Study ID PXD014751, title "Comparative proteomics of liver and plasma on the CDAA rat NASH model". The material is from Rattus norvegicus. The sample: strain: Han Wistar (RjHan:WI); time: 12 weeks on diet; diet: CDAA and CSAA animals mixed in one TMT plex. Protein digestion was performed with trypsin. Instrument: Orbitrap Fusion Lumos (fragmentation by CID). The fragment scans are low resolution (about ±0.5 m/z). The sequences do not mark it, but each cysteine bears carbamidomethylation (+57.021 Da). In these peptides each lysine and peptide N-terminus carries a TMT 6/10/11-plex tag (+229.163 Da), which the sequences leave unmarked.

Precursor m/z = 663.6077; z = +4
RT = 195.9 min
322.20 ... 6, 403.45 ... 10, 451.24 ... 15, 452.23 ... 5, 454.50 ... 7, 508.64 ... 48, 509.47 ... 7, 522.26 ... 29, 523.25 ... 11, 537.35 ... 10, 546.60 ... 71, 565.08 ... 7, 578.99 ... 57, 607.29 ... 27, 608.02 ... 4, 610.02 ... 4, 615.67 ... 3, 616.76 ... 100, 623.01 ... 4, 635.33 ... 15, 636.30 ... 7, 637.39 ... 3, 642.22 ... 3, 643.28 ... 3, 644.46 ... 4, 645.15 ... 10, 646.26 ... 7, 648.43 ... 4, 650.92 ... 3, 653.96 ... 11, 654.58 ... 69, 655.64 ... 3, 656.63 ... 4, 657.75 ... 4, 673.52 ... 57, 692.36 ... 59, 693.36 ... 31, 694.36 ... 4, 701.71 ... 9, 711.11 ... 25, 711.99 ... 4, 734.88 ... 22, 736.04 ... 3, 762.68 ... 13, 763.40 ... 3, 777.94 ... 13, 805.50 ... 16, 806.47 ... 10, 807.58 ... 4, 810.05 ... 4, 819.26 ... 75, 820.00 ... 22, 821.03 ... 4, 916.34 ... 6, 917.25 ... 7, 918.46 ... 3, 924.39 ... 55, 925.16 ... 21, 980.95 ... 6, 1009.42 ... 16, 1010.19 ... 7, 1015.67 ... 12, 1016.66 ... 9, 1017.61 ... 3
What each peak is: 322.20 is y2 +FR | 451.24 is y3 +E | 522.26 is y4 +A | 635.33 is y5 +L | 692.36 is y6 +G | 805.50 is y7 +L | 403.45 is y7^2+ | 1015.67 is y9 +PI | 565.08 is y10^2+ +L | 711.11 is y12^2+ +EY | 762.68 is b11^2+ | 819.26 is b12^2+ +L | 546.60 is b12^3+ | 578.99 is b13^3+ +P | 924.39 is b14^2+ +I | 1009.42 is b16^2+ +LG | 763.40 is b5-NH3 | 508.64 is b11^3+ or y9^2+ | 616.76 is b9^2+ or b14^3+ | 452.23 is y3 13C | 523.25 is y4 13C | 636.30 is y5 13C | 693.36 is y6 13C | 806.47 is y7 13C | 1016.66 is y9 13C
Possible sequences:
* IANDHSLNHEYLPILGLAEFR	99%
Modified residues: only the fixed ones
Precursor error: -2.0 ppm
Matched intensity: 64%
Cleavages seen: 10 of 20
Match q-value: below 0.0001
Protein's organism: Rattus norvegicus